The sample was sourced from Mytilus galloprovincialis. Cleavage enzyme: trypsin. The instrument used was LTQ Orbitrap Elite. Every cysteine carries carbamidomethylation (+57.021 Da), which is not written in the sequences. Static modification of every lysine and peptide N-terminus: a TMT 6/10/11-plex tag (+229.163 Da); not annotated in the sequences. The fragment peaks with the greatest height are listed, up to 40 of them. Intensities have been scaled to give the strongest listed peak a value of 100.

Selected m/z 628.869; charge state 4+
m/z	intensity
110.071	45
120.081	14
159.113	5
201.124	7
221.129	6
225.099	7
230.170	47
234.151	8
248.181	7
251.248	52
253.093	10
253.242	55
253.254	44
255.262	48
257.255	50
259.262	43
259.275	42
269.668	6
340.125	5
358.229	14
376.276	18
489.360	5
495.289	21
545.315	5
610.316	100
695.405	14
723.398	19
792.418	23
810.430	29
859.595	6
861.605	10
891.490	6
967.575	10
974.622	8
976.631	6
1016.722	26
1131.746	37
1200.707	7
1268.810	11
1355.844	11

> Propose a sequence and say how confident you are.
QHDISVTFSHDGLLKK (confidence 0.99)

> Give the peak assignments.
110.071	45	Imm-H
120.081	14	Imm-F
159.113	5	unassigned
201.124	7	internal IS
221.129	6	unassigned
225.099	7	internal SH
230.170	47	tag ion
234.151	8	unassigned
248.181	7	unassigned
251.248	52	unassigned
253.093	10	internal HD
253.242	55	unassigned
253.254	44	unassigned
255.262	48	unassigned
257.255	50	unassigned
259.262	43	unassigned
259.275	42	unassigned
269.668	6	unassigned
340.125	5	internal SHD
358.229	14	b1
376.276	18	y1
489.360	5	unassigned
495.289	21	b2
545.315	5	unassigned
610.316	100	b3
695.405	14	a4
723.398	19	b4
792.418	23	b5-H2O
810.430	29	b5
859.595	6	unassigned
861.605	10	unassigned
891.490	6	b6-H2O
967.575	10	unassigned
974.622	8	unassigned
976.631	6	unassigned
1016.722	26	y5
1131.746	37	y6
1200.707	7	unassigned
1268.810	11	y7
1355.844	11	y8

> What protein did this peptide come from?
Vitellinogen open beta-sheet domain-containing protein (MGAL_10B011716, A0A8B6HL13), residues 2307 to 2322; number of other genes with the same peptide: 2.

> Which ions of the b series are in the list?
b1, b2, b3, b4 and b5.

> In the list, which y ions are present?
y1, y5, y6, y7 and y8.

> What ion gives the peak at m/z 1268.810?
mz=1268.810; ion=y7; description=the last 7 residues (HDGLLKK), charge 1+